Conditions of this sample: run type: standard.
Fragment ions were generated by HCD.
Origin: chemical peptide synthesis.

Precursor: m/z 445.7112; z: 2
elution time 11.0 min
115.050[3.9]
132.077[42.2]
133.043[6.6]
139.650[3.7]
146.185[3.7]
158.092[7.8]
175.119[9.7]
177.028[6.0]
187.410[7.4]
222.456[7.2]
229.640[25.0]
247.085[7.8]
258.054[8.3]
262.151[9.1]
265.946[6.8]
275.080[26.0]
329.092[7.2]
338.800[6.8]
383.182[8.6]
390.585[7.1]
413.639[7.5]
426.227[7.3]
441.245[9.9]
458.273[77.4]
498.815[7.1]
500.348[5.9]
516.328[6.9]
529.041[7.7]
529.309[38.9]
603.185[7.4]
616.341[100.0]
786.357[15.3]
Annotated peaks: y1 at 175.119; y2 at 262.151; y4 at 458.273; y4 2+ at 229.640; y5 at 529.309; y6 at 616.341; b2 at 275.080; y1-NH3 at 158.092; y4-NH3 at 441.245; b2-NH3 at 258.054; a2 at 247.085; imm C(cam) at 133.043
Candidate sequences: {"NC[Carbamidomethyl]SAPVSR": 0.99}
Modified residues: carbamidomethylation on C2 | Monoisotopic mass: 889.4076 Da | Backbone bonds with an ion: 5 of 7 | Precursor neutral mass: 889.408 Da | Residues whose order the peaks leave open: N1-C2, P5-V6